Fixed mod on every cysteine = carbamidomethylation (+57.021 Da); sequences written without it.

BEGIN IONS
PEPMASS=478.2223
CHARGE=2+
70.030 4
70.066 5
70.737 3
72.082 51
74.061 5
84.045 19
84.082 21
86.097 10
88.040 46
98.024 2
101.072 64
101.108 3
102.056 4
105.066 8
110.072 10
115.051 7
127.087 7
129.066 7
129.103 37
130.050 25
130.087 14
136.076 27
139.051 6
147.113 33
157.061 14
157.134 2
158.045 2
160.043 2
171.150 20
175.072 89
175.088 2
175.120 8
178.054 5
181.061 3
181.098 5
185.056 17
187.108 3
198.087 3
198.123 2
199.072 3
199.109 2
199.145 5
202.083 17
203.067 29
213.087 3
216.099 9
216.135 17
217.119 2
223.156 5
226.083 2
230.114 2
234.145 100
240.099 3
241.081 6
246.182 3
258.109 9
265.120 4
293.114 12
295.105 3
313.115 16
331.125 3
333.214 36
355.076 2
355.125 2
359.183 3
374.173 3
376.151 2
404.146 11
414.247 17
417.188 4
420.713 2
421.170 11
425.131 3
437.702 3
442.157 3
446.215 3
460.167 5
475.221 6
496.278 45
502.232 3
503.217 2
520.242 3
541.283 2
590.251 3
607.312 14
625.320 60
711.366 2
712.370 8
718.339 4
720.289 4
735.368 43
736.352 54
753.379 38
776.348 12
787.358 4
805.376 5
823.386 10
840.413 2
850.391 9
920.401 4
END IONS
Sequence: DSQEYVSK [confident]
Mods: none
Mass error: +0.6 ppm
Measured neutral mass: 954.430 Da
Order not fixed by the main ion series: none
Ion assignments:
- 72.082: imm V
- 84.045: imm E-H2O
- 84.082: imm K-NH3
- 88.040: a1
- 101.072: imm Q
- 101.108: imm K
- 102.056: imm E
- 129.103: y1-H2O
- 130.087: y1-NH3
- 136.076: imm Y
- 147.113: y1
- 175.072: a2
- 185.056: b2-H2O
- 187.108: internal VS
- 198.087: internal SQ-H2O
- 203.067: b2
- 216.099: internal SQ
- 216.135: y2-H2O
- 217.119: y2-NH3
- 230.114: internal QE-CO
- 234.145: y2
- 240.099: internal QE-H2O
- 258.109: internal QE
- 265.120: internal EY-CO
- 293.114: internal EY
- 313.115: b3-H2O
- 331.125: b3
- 333.214: y3
- 420.713: y7^2
- 421.170: internal QEY
- 442.157: b4-H2O
- 460.167: b4
- 496.278: y4
- 520.242: internal QEYV
- 607.312: y5-H2O
- 625.320: y5
- 735.368: y6-H2O
- 736.352: y6-NH3
- 753.379: y6
- 823.386: y7-NH3
- 840.413: y7

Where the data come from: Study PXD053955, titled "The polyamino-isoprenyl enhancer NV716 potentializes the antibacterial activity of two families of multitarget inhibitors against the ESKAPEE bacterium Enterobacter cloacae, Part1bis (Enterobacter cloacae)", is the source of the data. Taxon: Enterobacter cloacae. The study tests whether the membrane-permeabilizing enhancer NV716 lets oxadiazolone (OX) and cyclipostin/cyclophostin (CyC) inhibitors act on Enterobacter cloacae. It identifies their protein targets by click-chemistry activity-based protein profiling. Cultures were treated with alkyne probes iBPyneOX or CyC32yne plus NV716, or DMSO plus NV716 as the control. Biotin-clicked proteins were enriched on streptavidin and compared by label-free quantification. Sample conditions: strain: ATCC 23355; material: cell lysate; extract: streptavidin enrichment of click-labelled proteins. Digestion enzyme: trypsin. Which instrument? Q Exactive Plus. Fragment peaks have been charge-reduced to 1+ wherever their charge could be determined.